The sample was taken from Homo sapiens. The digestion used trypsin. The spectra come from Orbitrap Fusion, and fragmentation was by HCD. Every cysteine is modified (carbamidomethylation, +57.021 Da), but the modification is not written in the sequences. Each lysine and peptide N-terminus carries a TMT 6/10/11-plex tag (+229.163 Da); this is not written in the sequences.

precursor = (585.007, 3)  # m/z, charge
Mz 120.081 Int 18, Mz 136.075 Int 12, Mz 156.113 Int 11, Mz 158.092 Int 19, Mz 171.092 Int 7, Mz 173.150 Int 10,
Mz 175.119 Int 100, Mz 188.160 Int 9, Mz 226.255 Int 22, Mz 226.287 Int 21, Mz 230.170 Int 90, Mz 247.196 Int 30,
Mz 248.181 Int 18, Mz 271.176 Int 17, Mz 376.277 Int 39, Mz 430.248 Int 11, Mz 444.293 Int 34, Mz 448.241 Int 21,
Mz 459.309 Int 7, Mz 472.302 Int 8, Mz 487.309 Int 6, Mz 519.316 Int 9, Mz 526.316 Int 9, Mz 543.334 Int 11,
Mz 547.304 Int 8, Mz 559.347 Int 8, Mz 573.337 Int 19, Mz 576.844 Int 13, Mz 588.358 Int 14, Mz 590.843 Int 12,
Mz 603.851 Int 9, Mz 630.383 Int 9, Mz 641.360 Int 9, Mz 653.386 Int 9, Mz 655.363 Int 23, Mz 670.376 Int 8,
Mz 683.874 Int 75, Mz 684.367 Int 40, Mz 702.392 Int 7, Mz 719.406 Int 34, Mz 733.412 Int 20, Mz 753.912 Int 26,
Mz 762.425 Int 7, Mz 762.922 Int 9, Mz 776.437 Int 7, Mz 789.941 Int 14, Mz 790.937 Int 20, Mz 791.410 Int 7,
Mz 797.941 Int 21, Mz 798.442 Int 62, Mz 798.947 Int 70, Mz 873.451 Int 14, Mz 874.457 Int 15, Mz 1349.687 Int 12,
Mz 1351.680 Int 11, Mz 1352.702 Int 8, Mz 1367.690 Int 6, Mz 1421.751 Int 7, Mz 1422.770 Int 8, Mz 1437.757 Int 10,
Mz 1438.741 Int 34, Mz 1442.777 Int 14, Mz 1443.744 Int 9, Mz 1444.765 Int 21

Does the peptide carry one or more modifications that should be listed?
Yes. The peptide carries the following: dioxidation on W1.

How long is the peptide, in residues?
Residues: 10.

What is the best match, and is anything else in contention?
W[Dioxidation]VFKEEGVLR
Assignment confidence: 90%
Next best: nothing close

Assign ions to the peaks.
{"120.081": "immonium F", "158.092": "y1-NH3", "175.119": "y1", "230.170": "intact tag", "271.176": "y2-NH3", "444.293": "y4", "448.241": "b1", "519.316": "a2", "526.316": "b4++", "547.304": "b2", "573.337": "y5", "590.843": "b5++", "603.851": "y8++", "653.386": "y9++", "655.363": "b6++", "683.874": "b7++", "684.367": "y6-H2O", "702.392": "y6", "733.412": "b8++", "789.941": "b9++"}